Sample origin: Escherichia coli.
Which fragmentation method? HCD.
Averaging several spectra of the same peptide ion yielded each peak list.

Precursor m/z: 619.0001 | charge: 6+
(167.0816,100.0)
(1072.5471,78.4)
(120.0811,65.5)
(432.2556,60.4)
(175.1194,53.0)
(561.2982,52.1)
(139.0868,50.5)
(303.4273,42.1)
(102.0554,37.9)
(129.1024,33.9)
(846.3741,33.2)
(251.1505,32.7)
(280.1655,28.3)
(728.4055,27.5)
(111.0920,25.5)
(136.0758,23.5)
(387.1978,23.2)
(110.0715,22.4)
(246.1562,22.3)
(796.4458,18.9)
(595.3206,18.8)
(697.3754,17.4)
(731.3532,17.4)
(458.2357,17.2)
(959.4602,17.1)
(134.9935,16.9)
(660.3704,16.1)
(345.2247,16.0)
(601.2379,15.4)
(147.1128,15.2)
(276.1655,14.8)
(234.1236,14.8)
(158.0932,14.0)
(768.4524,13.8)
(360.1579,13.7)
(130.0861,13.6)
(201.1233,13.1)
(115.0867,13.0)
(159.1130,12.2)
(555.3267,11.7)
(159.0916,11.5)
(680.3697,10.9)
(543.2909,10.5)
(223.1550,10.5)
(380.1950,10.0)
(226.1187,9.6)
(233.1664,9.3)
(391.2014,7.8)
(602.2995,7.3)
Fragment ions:
175.1194 → y1 +R
246.1562 → y2 +A
345.2247 → y3 +V
432.2556 → y4 +S
561.2982 → y5 +E
660.3704 → y6 +V
728.4055 → y13^2+
251.1505 → b2 +LH
380.1950 → b3 +E
158.0932 → y1-NH3
543.2909 → y5-H2O
223.1550 → a2
697.3754 → int(PQFRPA)
102.0554 → imm E
110.0715 → imm H
120.0811 → imm F
Assignment: LHEIRTQLVEQKATC(+57.02)VFAEPQFRPAVVESVAR - fairly high
PTMs: carbamidomethylation on C15
Formula: C164H266N48O48S
Calculated mass: 3707.9570 Da
Cleavages seen: 9 of 31
Protein: High-affinity zinc uptake system protein ZnuA (znuA, P39172)
Residues: 238-269
Taxon: Escherichia coli
Residues whose order the peaks leave open: L1-H2, I4-E19, P20-V26